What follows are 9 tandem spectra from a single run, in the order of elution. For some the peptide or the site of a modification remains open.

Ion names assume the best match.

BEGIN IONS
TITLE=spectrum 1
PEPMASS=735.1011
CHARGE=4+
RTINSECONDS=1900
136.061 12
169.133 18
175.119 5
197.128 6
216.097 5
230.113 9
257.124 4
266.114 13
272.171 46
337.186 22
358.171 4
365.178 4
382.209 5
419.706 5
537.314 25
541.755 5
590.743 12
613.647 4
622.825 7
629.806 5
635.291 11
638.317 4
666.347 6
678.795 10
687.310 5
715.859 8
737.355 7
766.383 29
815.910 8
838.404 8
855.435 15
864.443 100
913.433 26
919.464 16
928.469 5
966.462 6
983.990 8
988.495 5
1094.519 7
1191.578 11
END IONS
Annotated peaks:
m/z 175.12: y1+
m/z 272.17: y2+
m/z 635.29: y5+
m/z 913.43: y16++
m/z 382.21: b4+
m/z 537.31: y5-H3PO4+
m/z 988.50: y9-H3PO4+
m/z 622.83: y11-H3PO4++
m/z 715.86: y13-H3PO4++
m/z 766.38: y14-H3PO4++
m/z 864.44: y16-H3PO4++
m/z 928.47: y17-H3PO4++
m/z 266.11: b3-NH3+
m/z 365.18: b4-NH3+
m/z 737.36: b8-H2O+
m/z 838.40: b9-H2O+
m/z 966.46: b10-H2O+
m/z 1094.52: b11-H2O+
m/z 1191.58: b12-H2O+
m/z 169.13: internal PV-CO
m/z 197.13: internal PV
m/z 216.10: internal SQ
m/z 230.11: internal TQ
m/z 257.12: internal QQ
m/z 358.17: internal TQQ
Peptide: QGPVSQSATQQPVTADKQQGHEPVS(+79.97)PR (0.90)

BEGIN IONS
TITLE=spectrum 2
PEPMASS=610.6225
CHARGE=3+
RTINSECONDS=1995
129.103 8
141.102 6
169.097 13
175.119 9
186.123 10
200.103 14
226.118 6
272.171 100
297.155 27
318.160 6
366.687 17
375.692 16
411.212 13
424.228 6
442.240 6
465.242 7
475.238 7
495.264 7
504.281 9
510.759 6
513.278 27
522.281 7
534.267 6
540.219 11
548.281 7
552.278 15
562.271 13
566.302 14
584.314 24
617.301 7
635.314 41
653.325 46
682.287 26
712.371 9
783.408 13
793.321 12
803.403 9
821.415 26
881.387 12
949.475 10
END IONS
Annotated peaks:
m/z 175.12: y1+
m/z 272.17: y2+
m/z 540.22: y4+
m/z 682.29: y6+
m/z 881.39: y8+
m/z 552.28: b7+
m/z 653.33: b8+
m/z 821.42: b10+
m/z 949.48: b11+
m/z 442.24: y4-H3PO4+
m/z 513.28: y5-H3PO4+
m/z 584.31: y6-H3PO4+
m/z 712.37: y7-H3PO4+
m/z 793.32: y7-NH3+
m/z 783.41: y8-H3PO4+
m/z 534.27: b7-H2O+
m/z 635.31: b8-H2O+
m/z 803.40: b10-H2O+
m/z 141.10: internal PA-CO
m/z 169.10: internal PA
m/z 200.10: internal AQ
m/z 226.12: internal PAG
m/z 297.16: internal PAQ
m/z 465.24: internal PAGPAA
Peptide: SPAGPAATPAQAQAAST(+79.97)PR (0.70); else SPAGPAATPAQAQAAS(+79.97)TPR (0.20)

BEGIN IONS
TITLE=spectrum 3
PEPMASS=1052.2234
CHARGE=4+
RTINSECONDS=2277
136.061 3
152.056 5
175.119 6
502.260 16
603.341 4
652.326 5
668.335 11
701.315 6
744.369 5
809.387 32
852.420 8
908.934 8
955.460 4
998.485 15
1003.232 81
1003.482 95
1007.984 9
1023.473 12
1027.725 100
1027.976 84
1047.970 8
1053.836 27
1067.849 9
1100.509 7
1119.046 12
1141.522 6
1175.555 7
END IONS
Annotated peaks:
m/z 175.12: y1+
m/z 502.26: y4+
m/z 809.39: b7+
m/z 744.37: b13++
m/z 908.93: b16++
m/z 1119.05: b20++
m/z 955.46: b26+++
m/z 668.34: y6-H3PO4+
m/z 852.42: y8-H3PO4+
m/z 1027.73: p-H3PO4++++
m/z 1047.97: p-NH3++++
m/z 1027.98: p-H3PO4++++ M+1
Peptide: SPRPQQDPARPQEPTMPPPETPSEGRQPS(+79.97)PSPS(+79.97)PTER (0.35); else SPRPQQDPARPQEPTMPPPET(+79.97)PSEGRQPSPSPS(+79.97)PTER (0.15); else SPRPQQDPARPQEPTMPPPETPSEGRQPSPS(+79.97)PS(+79.97)PTER (0.10); else SPRPQQDPARPQEPTMPPPETPSEGRQPS(+79.97)PS(+79.97)PSPTER (0.10)

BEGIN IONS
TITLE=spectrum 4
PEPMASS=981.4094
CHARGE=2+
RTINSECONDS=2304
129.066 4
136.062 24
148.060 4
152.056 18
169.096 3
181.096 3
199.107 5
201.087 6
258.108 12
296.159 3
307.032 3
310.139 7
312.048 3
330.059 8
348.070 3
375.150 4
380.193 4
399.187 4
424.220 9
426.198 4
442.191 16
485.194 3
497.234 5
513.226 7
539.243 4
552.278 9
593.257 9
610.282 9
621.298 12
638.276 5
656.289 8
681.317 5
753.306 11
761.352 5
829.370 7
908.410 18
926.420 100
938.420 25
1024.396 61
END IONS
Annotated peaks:
m/z 148.06: y1+
m/z 1024.40: y9+
m/z 129.07: b2+
m/z 258.11: b3+
m/z 426.20: b5+
m/z 656.29: b7+
m/z 938.42: b10+
m/z 201.09: y2-H2O+
m/z 375.15: y4-H3PO4+
m/z 829.37: y8-H3PO4+
m/z 926.42: y9-H3PO4+
m/z 638.28: b7-H2O+
m/z 753.31: b8-NH3+
m/z 169.10: internal AP
m/z 181.10: internal PT-H2O
m/z 199.11: internal PT
m/z 296.16: internal PPT
m/z 380.19: internal NPAP
m/z 399.19: internal EAPT
m/z 424.22: internal PPTQ
m/z 442.19: internal PTEN
m/z 539.24: internal PTENP
m/z 552.28: internal PPTQQ
m/z 610.28: internal PTENPA
Peptide: AGEAPTENPAPPTQQS(+79.97)SAE (0.45); else AGEAPTENPAPPTQQSS(+79.97)AE (0.35)

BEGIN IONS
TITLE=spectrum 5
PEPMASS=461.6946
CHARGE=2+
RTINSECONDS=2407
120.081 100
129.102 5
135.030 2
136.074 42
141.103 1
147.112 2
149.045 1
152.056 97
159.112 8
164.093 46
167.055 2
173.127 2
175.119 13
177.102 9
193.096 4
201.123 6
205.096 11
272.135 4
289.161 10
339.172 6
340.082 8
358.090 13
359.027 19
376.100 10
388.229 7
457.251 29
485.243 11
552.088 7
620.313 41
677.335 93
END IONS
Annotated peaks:
m/z 175.12: y1+
m/z 289.16: y2+
m/z 388.23: y3+
m/z 205.10: b2+
m/z 272.14: y2-NH3+
m/z 457.25: y4-H3PO4+
m/z 620.31: y5-H3PO4+
m/z 677.34: y6-H3PO4+
m/z 339.17: y6-H3PO4++
m/z 177.10: a2+
m/z 120.08: F immonium
m/z 136.07: Y immonium
Peptide: FGYS(+79.97)VNR (0.95)

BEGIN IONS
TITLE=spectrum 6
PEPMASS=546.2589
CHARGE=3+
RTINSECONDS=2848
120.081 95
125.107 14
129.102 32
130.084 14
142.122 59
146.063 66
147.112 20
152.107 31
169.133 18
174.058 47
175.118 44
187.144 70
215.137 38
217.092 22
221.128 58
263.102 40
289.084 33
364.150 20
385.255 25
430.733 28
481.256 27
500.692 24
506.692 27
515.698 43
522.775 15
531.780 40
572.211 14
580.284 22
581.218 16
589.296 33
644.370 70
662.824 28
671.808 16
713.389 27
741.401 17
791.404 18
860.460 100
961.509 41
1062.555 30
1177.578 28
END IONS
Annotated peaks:
m/z 147.11: y1+
m/z 644.37: y6+
m/z 215.14: b2+
m/z 129.10: y1-H2O+
m/z 130.08: y1-NH3+
m/z 713.39: y7-H3PO4+
m/z 860.46: y8-H3PO4+
m/z 430.73: y8-H3PO4++
m/z 961.51: y9-H3PO4+
m/z 481.26: y9-H3PO4++
m/z 1062.56: y10-H3PO4+
m/z 531.78: y10-H3PO4++
m/z 1177.58: y11-H3PO4+
m/z 589.30: y11-H3PO4++
m/z 662.82: y12-H3PO4++
m/z 187.14: a2+
m/z 263.10: internal FD
m/z 364.15: internal TFD
m/z 120.08: F immonium
Peptide: LTFDTTFS(+79.97)PNTGKK (0.99)

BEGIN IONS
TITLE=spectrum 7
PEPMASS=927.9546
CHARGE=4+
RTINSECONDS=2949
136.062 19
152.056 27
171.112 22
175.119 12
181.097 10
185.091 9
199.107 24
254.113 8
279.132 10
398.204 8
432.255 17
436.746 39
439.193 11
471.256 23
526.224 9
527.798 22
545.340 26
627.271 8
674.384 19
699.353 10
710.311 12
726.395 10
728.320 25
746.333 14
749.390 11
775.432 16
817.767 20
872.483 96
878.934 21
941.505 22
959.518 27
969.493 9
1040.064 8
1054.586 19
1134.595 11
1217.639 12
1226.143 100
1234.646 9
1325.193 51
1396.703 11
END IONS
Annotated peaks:
m/z 175.12: y1+
m/z 432.26: y4+
m/z 545.34: y5+
m/z 674.38: y6+
m/z 775.43: y7+
m/z 872.48: y8+
m/z 436.75: y8++
m/z 941.51: y9-H3PO4+
m/z 471.26: y9-H3PO4++
m/z 1054.59: y10-H3PO4+
m/z 527.80: y10-H3PO4++
m/z 726.40: y14-H3PO4++
m/z 1040.06: y20-H3PO4++
m/z 1226.14: y24-H3PO4++
m/z 1325.19: y26-H3PO4++
m/z 746.33: b9-H2O+
m/z 171.11: internal AV
m/z 181.10: internal TP-H2O
m/z 185.09: internal PS
m/z 199.11: internal TP
m/z 398.20: internal PTAQ
Peptide: GGASTTSTTPTPTPSSTSTSRPVPTAQLS(+79.97)PTEISAVR (0.90)

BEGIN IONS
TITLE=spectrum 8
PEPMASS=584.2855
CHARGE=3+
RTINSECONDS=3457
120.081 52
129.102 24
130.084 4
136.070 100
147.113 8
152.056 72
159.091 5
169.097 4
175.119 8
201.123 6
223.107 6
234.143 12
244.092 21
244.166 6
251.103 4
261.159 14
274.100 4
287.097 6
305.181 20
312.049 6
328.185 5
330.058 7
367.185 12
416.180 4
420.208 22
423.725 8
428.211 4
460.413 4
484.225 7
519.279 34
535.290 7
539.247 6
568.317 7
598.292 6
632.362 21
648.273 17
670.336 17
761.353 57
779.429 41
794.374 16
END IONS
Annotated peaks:
m/z 147.11: y1+
m/z 234.14: y2+
m/z 305.18: y3+
m/z 420.21: y4+
m/z 519.28: y5+
m/z 632.36: y6+
m/z 779.43: y7+
m/z 251.10: b2+
m/z 129.10: y1-H2O+
m/z 130.08: y1-NH3+
m/z 648.27: b6-H3PO4+
m/z 761.35: b7-H3PO4+
m/z 223.11: a2+
m/z 261.16: internal IF
m/z 328.19: internal LVD
m/z 120.08: F immonium
Peptide: YSGRDS(+79.97)LIFLVDASK (0.90); else YS(+79.97)GRDSLIFLVDASK (0.05)

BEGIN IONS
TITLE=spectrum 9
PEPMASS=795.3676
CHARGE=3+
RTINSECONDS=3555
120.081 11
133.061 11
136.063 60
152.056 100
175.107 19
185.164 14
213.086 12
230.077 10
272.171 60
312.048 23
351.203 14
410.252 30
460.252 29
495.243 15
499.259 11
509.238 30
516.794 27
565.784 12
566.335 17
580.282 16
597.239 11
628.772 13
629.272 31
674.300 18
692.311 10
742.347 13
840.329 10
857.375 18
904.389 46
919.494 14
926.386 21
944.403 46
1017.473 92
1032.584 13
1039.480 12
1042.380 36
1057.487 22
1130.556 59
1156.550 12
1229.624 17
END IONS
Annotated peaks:
m/z 272.17: y2+
m/z 597.24: y5+
m/z 840.33: y7+
m/z 1042.38: y9+
m/z 692.31: b6+
m/z 904.39: b8+
m/z 1017.47: b9+
m/z 509.24: b9++
m/z 1130.56: b10+
m/z 565.78: b10++
m/z 1229.62: b11+
m/z 499.26: y5-H3PO4+
m/z 742.35: y7-H3PO4+
m/z 857.38: y8-H3PO4+
m/z 944.40: y9-H3PO4+
m/z 1057.49: y10-H3PO4+
m/z 1156.55: y11-H3PO4+
m/z 410.25: b4-H3PO4+
m/z 674.30: b6-H2O+
m/z 919.49: b9-H3PO4+
m/z 460.25: b9-H3PO4++
m/z 1032.58: b10-H3PO4+
m/z 516.79: b10-H3PO4++
m/z 213.09: internal PD
m/z 230.08: internal DN
Peptide: GRLT(+79.97)PSPDIIVLSDNEASS(+79.97)PR (0.80); else GRLTPS(+79.97)PDIIVLSDNEASS(+79.97)PR (0.10); else GRLT(+79.97)PSPDIIVLSDNEAS(+79.97)SPR (0.05)

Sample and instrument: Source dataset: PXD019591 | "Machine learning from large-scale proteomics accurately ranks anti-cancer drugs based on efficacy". The sample was obtained from Homo sapiens. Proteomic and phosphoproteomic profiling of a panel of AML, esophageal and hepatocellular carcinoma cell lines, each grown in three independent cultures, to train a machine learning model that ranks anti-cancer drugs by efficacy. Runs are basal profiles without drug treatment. Sample details: material: cancer cell line. Digestion of the proteins employed trypsin. Instrument | Q Exactive Plus.